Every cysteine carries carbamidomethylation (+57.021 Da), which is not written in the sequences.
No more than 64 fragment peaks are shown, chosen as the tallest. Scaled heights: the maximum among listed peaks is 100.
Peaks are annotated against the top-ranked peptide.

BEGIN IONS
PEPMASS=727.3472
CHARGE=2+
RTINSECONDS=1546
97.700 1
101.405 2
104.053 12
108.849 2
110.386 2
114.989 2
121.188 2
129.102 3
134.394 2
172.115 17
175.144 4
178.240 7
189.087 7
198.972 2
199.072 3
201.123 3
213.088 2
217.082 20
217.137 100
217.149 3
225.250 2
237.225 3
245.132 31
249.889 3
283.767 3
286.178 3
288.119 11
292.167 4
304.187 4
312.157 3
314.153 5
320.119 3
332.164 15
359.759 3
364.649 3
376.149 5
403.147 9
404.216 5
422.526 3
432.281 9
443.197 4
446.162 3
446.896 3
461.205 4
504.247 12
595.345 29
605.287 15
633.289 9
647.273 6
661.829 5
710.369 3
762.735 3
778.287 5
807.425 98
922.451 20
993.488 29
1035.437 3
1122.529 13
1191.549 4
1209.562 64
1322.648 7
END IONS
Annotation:
104.053,immonium M
189.087,internal-SE-28
199.072,internal-SE-18
201.123,internal-LS
213.088,internal-DP
217.082,internal-SE
217.137,a2
245.132,b2
286.178,y2-18
288.119,internal-SEA
292.167,internal-YK
304.187,y2
314.153,b3-18
332.164,b3
376.149,internal-PDY
403.147,internal-SEAD
404.216,y6^2
432.281,y3
443.197,b4-18
461.205,b4
504.247,internal-PDYK
595.345,y4
605.287,y10^2
647.273,b6
661.829,y11^2
710.369,y5
807.425,y6
922.451,y7
993.488,y8
1122.529,y9
1191.549,y10-18
1209.562,y10
1322.648,y11
Interpretation: MLSEADPDYKE(me)K(me) (prob. 60%) or MLSEADPDYK(me)E(me)K (prob. 25%)
The site of the modification is ambiguous.

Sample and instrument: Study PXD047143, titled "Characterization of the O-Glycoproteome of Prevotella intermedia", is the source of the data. This one is from Prevotella intermedia ATCC 25611 = DSM 20706. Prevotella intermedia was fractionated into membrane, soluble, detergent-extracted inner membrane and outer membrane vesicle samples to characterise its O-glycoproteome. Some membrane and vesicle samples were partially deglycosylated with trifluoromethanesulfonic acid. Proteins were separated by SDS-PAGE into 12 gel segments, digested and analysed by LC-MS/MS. Sample details: strain: ATCC 25611. The digest was prepared with trypsin. The measurements used Orbitrap Fusion Lumos as the mass spectrometer and HCD for fragmentation.